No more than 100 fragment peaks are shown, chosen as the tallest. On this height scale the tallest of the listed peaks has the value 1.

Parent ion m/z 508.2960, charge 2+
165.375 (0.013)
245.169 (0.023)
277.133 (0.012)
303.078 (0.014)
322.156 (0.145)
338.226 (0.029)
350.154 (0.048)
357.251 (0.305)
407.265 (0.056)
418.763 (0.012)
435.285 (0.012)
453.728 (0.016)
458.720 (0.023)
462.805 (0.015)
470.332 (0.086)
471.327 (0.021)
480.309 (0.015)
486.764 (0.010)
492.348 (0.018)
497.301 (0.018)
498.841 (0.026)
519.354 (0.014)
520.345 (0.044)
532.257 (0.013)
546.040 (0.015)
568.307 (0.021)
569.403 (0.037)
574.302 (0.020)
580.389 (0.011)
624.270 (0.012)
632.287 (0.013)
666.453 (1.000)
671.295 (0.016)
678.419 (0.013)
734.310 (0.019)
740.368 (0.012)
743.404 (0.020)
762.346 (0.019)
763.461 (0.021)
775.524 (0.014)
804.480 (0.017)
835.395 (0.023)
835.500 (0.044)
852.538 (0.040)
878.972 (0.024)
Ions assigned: y(3) (357.251), y(4) (470.332), y(5) (569.403), y(6) (666.453), y(7) (852.538), b(2) (350.154), y(7)-NH3 (835.500), a(2) (322.156), int(PVIP) (407.265)
Proposed peptide: YWPVIPLK
Estimated probability: 90%
Chemical formula: C53H78N10O10 | Monoisotopic mass: 1014.5902 Da | Matched intensity: 73% | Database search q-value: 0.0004 | Species: Homo sapiens | Order not shown by the fragments: P6-K8

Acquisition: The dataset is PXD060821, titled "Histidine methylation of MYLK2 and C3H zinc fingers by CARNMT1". Organisms in this study: Caenorhabditis elegans and Homo sapiens. Experimental condition: strain: Flp-In T-REx 293 (HEK293-derived). Proteolytic enzyme: trypsin. MS instrument: timsTOF Pro.